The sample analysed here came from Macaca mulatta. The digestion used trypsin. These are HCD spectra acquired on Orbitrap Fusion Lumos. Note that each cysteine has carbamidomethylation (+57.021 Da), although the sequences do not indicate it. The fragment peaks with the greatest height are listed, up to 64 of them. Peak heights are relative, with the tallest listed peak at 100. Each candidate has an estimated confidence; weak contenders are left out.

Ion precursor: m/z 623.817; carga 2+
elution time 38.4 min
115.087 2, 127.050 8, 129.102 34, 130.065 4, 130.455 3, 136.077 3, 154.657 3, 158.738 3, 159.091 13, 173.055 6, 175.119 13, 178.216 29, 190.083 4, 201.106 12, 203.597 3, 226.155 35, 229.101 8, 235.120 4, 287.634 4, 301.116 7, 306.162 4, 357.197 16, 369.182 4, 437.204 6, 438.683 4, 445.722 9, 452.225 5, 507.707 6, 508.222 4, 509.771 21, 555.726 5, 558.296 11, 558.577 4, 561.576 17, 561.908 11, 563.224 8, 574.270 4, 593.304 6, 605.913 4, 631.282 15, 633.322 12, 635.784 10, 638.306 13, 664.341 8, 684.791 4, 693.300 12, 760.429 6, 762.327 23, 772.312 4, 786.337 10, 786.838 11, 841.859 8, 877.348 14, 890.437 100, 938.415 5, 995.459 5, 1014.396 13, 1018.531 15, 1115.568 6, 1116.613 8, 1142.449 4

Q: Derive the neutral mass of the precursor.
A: The expression (m/z − 1.00728) × 2 evaluates to 1245.619 Da.

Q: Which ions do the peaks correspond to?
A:
ion	m/z
y(1)	175.119
y(5)	593.304
y(6)	664.341
y(8)	890.437
y(8)^2	445.722
y(9)	1018.531
y(9)^2	509.771
y(10)^2	558.296
b(2)	229.101
b(3)	357.197
a(2)	201.106

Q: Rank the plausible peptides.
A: MPKPEASFSPR (0.99)

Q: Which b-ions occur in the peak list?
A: b2 and b3.

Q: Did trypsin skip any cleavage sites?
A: The peptide contains none.